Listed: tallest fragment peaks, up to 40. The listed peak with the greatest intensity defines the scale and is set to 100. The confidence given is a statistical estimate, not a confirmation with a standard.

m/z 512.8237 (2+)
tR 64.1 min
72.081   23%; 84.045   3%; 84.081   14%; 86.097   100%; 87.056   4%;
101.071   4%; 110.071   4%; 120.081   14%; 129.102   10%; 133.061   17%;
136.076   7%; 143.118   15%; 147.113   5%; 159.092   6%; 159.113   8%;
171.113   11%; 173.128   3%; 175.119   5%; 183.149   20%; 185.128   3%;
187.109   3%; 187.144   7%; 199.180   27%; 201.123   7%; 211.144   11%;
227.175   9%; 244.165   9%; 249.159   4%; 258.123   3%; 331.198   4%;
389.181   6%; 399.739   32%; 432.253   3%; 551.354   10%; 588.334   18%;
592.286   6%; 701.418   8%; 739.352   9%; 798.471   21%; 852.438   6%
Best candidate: ILPLSGLSPK [0.99]
Molecular formula: C48H85N11O13 | Calculated monoisotopic mass: 1023.6328 Da | Precursor mass error: +0.0 ppm | Share of listed intensity explained: 62% | Precursor neutral mass: 1023.633 Da | Residues whose order the peaks leave open: S5-L7
Fragment annotation: 84.08 is K-17 immonium, 86.10 is L/I immonium, 129.10 is y1-18, 147.11 is y1, 173.13 is int LS-28, 183.15 is int LP-28, 199.18 is a2, 201.12 is int LS, 211.14 is int LP, 227.18 is b2, 244.17 is y2, 331.20 is y3, 399.74 is y8(2+), 588.33 is y6, 701.42 is y7, 798.47 is y8
Probably co-isolated: AVIFC[Carbamidomethyl]LGSR (2+, m/z 511.78): 171.11 is b2, 175.12 is y1, 432.25 is y4, 592.29 is y5, 739.35 is y6, 852.44 is y7

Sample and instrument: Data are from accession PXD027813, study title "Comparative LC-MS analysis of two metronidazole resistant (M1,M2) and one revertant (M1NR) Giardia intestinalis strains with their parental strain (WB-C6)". The specimen is from Giardia lamblia ATCC 50803. Conditions of this sample: material: trophozoite cells; medium: TYI-S-33; strain: WB-C6; genotype: parental, metronidazole sensitive. The digestion used trypsin. Spectra were recorded on Q Exactive Plus using HCD fragmentation.